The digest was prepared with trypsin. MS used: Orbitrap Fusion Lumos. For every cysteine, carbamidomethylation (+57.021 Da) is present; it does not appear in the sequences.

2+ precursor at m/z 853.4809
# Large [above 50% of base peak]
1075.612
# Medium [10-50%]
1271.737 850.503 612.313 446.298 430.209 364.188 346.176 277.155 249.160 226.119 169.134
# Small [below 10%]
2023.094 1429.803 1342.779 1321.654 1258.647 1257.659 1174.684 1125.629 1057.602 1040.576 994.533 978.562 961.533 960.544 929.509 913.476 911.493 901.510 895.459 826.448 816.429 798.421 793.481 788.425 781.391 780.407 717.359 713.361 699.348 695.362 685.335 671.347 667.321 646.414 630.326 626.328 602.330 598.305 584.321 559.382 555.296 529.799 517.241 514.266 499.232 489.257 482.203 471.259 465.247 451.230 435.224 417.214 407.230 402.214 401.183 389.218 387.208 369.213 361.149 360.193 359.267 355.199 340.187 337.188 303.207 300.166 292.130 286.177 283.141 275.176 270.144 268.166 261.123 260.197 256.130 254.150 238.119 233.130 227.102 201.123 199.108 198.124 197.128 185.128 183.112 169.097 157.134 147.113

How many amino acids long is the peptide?
The peptide has 16 residues.

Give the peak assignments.
y1 +K at 147.113; y2 +L at 260.197; y3 +V at 359.267; y4 +S at 446.298; y5 +I at 559.382; y6 +S at 646.414; y7 +F at 793.481; y8 +G at 850.503; y9 +Q at 978.562; y10 +P at 1075.612; y11 +V at 1174.684; y12 +P at 1271.737; y13 +A at 1342.779; y14 +S at 1429.803; b2 +YL at 277.155; b3 +S at 364.188; b4 +A at 435.224; b9 at 913.476; y9-H2O at 960.544; y9-NH3 at 961.533; y10-H2O at 1057.602; y10-NH3^2+ at 529.799; b3-H2O at 346.176; b4-H2O at 417.214; b5-H2O at 514.266; a2 at 249.160; a4 at 407.230; internal AP at 169.097; internal PV-CO at 169.134; internal LS-H2O at 183.112; internal PV at 197.128; internal PQ-CO at 198.124; internal LS at 201.123; internal PQ at 226.119; internal SAP-H2O at 238.119; internal SAP at 256.130; internal APV at 268.166; internal PQG at 283.141; internal GFS at 292.130; internal SAPV at 355.199; internal LSAP at 369.213; internal PQGF at 430.209; internal PQGFS at 517.241; internal PVPQGF at 626.328; internal PQGFSI at 630.326

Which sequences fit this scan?
YLSAPVPQGFSISVLK (firm, 99%)

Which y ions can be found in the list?
y1, y2, y3, y4, y5, y6, y7, y8, y9, y10, y11, y12, y13 and y14.